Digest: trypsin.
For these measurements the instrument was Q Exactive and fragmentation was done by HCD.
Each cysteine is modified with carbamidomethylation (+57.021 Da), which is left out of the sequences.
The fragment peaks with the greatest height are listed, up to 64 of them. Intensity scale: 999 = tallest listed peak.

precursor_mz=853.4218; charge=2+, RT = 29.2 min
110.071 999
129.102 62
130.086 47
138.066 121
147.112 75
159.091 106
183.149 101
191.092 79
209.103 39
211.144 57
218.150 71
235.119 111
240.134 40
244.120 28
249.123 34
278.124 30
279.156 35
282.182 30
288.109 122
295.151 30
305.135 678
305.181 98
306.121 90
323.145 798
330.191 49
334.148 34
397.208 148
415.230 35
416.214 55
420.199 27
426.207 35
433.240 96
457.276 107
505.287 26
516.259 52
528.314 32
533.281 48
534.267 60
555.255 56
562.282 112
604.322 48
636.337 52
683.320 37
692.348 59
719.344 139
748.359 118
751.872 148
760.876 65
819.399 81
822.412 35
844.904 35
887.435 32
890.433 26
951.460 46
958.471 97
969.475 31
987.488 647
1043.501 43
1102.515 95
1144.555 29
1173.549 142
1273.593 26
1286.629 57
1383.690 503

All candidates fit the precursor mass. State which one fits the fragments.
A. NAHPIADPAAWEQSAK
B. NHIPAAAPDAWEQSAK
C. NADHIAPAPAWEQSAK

A
The b and y ions that match come to 24 for A, 15 for B and 14 for C.

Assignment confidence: firm
Fragment assignments:
110.071	imm(H)
323.145	b3
305.135	b3-H2O
987.488	y9
1383.690	y13
397.208	int. PIAD
751.872	y14-H2O++
1173.549	y11
719.344	b7
748.359	y6
562.282	y5
235.119	int. HP
159.091	imm(W)
183.149	int. PI-CO
305.181	y3
958.471	b10
433.240	y4
1102.515	y10
306.121	b3-NH3
819.399	y7
147.112	y1
218.150	y2
760.876	y14++
129.102	y1-H2O
692.348	y13++
1286.629	y12
211.144	int. PI
555.255	int. PAAWE
416.214	y4-NH3
516.259	b5-NH3
533.281	b5
604.322	b6
130.086	y1-NH3
240.134	int. PAA
209.103	int. AH
415.230	y4-H2O
844.904	precursor-NH3++
887.435	b9
969.475	y9-H2O
282.182	int. PIA
295.151	a3
1144.555	b11
420.199	b4
890.433	y8
1273.593	b12
505.287	a5